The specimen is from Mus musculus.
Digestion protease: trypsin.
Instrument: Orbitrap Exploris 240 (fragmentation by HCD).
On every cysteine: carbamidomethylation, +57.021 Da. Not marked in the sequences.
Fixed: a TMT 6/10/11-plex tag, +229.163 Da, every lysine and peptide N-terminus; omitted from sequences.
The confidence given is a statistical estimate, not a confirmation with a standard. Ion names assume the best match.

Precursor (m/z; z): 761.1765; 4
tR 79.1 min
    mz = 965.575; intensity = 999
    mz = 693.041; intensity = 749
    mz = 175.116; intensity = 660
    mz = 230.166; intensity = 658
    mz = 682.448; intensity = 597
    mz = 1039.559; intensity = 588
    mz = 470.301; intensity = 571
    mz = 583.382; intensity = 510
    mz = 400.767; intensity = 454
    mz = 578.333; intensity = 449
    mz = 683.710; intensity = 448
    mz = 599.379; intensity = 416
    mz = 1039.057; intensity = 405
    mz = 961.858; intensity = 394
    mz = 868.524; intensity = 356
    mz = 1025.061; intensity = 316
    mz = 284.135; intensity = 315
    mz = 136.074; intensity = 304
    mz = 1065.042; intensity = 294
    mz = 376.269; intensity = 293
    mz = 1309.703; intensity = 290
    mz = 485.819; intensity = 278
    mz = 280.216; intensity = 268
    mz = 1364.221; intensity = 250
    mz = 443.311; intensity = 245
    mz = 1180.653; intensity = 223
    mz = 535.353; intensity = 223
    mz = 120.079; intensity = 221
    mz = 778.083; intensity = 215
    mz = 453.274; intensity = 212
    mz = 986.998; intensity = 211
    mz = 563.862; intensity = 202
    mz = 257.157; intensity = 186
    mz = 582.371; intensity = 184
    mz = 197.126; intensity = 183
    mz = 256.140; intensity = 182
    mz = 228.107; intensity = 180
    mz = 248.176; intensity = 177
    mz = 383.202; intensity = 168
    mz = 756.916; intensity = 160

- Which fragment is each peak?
  175.12 -> y1; 470.30 -> y4; 583.38 -> y5; 682.45 -> y6; 868.52 -> y7; 965.58 -> y8; 1180.65 -> y10; 1309.70 -> y11; 987.00 -> y17²⁺; 1065.04 -> y19²⁺; 400.77 -> b3²⁺; 485.82 -> b5²⁺; 535.35 -> b6²⁺; 563.86 -> b7²⁺; 599.38 -> b8²⁺; 578.33 -> b12³⁺; 1039.06 -> b15²⁺; 693.04 -> b15³⁺; 257.16 -> y2-NH3; 453.27 -> y4-NH3; 756.92 -> precursor-NH3⁴⁺; 197.13 -> int. PV; 256.14 -> int. PW-CO; 284.14 -> int. PW; 383.20 -> int. PWV; 136.07 -> imm Y; 230.17 -> whole tag; 1039.56 -> b15²⁺ M+1

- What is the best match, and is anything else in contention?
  {"KVNLGVGAYRTDESQPWVLPVVR": "almost certain, 99%"}

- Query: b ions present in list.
  b3, b5, b6, b7, b8, b12 and b15.